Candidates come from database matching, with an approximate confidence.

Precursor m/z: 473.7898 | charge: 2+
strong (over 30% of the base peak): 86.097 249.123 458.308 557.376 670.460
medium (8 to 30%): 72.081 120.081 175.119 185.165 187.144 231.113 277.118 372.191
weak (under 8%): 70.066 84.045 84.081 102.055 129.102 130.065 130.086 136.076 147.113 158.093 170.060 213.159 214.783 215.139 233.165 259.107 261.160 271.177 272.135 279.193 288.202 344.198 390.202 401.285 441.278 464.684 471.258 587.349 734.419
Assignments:
175.12 → y(1) +R
288.20 → y(2) +L
401.29 → y(3) +L
458.31 → y(4) +G
557.38 → y(5) +V
279.19 → y(5)++
670.46 → y(6) +L
277.12 → b(2) +EF
390.20 → b(3) +L
158.09 → y(1)-NH3
271.18 → y(2)-NH3
441.28 → y(4)-NH3
259.11 → b(2)-H2O
372.19 → b(3)-H2O
471.26 → b(4)-H2O
102.06 → a(1)
249.12 → a(2)
185.17 → internal LV-CO
213.16 → internal LV
233.17 → internal FL-CO
261.16 → internal FL
72.08 → imm V
84.05 → imm E-H2O
86.10 → imm L/I
120.08 → imm F
Matches: {"EFLVGLLR": "confident"}
PTMs: none
Theoretical neutral mass: 945.5648 Da
Bonds covered: 6 of 7
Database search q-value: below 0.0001
Precursor neutral mass: 945.565 Da

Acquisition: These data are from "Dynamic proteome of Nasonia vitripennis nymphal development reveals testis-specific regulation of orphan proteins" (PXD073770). Organism: Nasonia vitripennis. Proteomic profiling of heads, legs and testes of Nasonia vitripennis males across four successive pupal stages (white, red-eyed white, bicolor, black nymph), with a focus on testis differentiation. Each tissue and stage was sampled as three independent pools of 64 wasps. Proteins were digested with trypsin. Which instrument? Q Exactive HF.